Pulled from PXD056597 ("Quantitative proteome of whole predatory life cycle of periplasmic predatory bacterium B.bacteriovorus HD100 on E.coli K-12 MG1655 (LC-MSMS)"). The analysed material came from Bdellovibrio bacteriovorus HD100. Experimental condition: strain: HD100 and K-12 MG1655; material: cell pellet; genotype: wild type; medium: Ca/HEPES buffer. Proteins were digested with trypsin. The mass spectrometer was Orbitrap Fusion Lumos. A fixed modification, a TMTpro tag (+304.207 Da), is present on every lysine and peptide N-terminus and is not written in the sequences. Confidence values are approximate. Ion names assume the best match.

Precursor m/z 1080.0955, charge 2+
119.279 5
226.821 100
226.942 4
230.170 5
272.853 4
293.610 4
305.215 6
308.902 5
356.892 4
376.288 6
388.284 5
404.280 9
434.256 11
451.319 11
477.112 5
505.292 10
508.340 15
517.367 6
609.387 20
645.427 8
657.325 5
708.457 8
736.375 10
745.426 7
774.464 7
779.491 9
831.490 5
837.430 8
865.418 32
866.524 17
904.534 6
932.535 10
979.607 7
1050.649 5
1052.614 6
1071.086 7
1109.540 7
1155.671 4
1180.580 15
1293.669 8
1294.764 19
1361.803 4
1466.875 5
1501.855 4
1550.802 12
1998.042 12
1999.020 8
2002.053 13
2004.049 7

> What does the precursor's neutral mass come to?
2158.176 Da, i.e. (m/z − 1.00728) × 2.

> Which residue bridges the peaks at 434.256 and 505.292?
They sit 71.036 apart, and that matches alanine (A) (residue mass 71.037).

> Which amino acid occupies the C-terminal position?
K, lysine.

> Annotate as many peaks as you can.
b6 at 865.418, y3 at 609.387, y10 at 1294.764, y6 at 866.524, y2 at 508.340, b9 at 1180.580, b13 at 1550.802, b1 at 434.256, y1 at 451.319, b2 at 505.292, b5 at 736.375, y5 at 779.491, y4 at 708.457, a6 at 837.430, b10 at 1293.669, y7 at 979.607, b8 at 1109.540, prec-H2O(2+) at 1071.086, cleaved tag at 305.215, y8 at 1050.649

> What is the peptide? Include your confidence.
#1 EASGSEPFAISAVTGK (almost certain)

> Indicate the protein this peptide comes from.
GTPase Obg (obg, Q6MGS5), residues 309 to 324.